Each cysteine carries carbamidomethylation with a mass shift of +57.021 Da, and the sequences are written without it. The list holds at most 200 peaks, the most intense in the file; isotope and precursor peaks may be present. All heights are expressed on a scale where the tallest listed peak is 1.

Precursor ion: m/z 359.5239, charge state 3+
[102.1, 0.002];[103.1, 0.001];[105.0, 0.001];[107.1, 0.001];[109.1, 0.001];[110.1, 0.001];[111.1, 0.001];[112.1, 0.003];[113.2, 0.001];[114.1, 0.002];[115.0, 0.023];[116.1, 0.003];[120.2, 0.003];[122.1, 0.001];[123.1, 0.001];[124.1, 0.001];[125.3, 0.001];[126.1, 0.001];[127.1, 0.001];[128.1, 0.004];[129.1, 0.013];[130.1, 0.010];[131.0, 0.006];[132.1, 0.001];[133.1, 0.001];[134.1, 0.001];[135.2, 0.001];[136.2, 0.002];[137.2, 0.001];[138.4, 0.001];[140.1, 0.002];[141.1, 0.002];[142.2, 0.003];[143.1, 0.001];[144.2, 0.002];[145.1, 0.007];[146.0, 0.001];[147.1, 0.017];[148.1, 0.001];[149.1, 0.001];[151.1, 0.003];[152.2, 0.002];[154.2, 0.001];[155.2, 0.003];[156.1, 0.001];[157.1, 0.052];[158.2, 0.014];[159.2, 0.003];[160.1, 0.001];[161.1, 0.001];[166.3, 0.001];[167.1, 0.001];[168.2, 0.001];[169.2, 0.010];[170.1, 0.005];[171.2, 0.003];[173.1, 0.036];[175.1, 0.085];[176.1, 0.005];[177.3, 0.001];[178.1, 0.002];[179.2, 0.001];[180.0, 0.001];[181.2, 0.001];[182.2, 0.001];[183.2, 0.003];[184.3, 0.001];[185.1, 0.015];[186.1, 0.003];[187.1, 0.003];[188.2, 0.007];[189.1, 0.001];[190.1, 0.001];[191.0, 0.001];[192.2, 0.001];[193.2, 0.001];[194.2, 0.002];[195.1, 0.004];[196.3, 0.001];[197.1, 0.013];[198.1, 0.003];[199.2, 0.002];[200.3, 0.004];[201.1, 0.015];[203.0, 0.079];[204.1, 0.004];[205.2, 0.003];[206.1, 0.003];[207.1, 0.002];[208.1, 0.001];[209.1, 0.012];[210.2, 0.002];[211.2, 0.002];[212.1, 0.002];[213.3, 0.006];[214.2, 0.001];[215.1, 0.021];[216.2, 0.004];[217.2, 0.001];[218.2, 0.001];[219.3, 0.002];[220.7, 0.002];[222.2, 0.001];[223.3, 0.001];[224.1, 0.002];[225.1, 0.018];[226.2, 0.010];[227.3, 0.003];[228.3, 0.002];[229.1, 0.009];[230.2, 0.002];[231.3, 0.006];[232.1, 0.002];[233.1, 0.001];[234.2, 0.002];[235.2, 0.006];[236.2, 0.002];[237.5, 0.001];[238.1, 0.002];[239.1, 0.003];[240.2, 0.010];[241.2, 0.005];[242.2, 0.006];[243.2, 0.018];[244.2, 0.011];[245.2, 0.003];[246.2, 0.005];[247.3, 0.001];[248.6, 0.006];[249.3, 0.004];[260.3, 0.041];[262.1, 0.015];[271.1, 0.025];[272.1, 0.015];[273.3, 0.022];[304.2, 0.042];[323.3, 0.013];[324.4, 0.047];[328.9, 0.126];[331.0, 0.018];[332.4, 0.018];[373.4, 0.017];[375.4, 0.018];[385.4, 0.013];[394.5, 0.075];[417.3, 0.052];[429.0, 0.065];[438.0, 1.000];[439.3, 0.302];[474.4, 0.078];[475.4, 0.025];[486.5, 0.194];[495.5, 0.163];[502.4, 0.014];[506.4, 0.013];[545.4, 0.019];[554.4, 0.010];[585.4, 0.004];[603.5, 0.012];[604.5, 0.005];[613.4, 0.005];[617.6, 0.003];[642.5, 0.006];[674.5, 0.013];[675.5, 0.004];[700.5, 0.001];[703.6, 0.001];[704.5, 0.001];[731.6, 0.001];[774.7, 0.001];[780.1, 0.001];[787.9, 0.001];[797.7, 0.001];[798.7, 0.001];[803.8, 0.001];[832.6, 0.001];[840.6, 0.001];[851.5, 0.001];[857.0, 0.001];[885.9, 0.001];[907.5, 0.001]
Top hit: SDSLEKIER
Probability: 99%
Calculated mass: 1075.5510 Da; Precursor mass error: -1.0 ppm; Residues the ladder does not order: L4-E5
Fragment matches:
m/z 157.1: y1-H2O+
m/z 175.1: y1+
m/z 203.0: b2+
m/z 273.3: y4++
m/z 304.2: y2+
m/z 328.9: y5-H2O++
m/z 394.5: y6++
m/z 417.3: y3+
m/z 429.0: y7-H2O++
m/z 438.0: y7++
m/z 486.5: y8-H2O++
m/z 495.5: y8++

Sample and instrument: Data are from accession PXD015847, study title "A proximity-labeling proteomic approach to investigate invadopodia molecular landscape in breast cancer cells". Source species: Homo sapiens. The sample: strain: MDA-MB-231; material: cells; extract: avidin pulldown of biotinylated proteins. The digesting enzyme was trypsin. What were the spectra measured on? LTQ Orbitrap Velos. Fragment masses are of low resolution, good to about 0.5 m/z.